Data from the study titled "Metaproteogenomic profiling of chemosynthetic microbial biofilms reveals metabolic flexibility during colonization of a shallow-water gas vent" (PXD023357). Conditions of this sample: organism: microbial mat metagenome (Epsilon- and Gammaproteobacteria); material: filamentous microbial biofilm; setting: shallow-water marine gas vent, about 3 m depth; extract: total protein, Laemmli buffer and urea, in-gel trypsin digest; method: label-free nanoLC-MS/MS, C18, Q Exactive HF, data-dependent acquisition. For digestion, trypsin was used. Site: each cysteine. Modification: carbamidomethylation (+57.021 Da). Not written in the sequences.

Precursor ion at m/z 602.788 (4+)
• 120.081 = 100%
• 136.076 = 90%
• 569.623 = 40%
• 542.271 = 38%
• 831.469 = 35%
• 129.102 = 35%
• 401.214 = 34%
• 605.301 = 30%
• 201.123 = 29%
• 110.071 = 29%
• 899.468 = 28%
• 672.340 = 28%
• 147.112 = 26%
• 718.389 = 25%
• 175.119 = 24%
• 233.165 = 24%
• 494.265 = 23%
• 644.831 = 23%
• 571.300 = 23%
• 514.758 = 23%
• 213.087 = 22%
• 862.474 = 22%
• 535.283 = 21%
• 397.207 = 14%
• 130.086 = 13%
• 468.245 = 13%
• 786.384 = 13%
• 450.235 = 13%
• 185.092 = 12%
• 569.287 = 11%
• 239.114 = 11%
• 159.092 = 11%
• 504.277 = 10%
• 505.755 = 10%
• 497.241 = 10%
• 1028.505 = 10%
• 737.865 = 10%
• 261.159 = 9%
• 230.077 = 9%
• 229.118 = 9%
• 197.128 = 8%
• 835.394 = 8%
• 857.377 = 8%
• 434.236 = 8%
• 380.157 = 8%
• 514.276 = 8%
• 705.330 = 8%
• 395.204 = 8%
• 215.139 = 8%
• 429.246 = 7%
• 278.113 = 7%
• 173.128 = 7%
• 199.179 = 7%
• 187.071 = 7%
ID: HTVGFYNDGEFLELNHTATSR
Reliability: 0.50
Alternatives: HTVGFYNDGEFIELNHTATSR (0.50)
Leucine and isoleucine cannot be told apart here.
Observed mass: 2407.123 Da
What each peak is for the first candidate: 120.081 [imm. F], 136.076 [imm. Y], 542.271 [b5], 201.123 [internal TV], 110.071 [imm. H], 899.468 [y8], 672.340 [y6], 175.119 [y1], 233.165 [internal FL-CO], 644.831 [y11(2+)], 571.300 [y10(2+)], 514.758 [y9(2+)], 535.283 [y5], 786.384 [y7], 450.235 [y8(2+)], 239.114 [b2], 505.755 [y9-H2O(2+)], 1028.505 [y9], 737.865 [y13(2+)], 261.159 [internal FL], 230.077 [internal ND], 434.236 [y4], 514.276 [a5], 705.330 [b6], 395.204 [b4], 278.113 [internal YN], 173.128 [internal TV-CO], 187.071 [internal GE]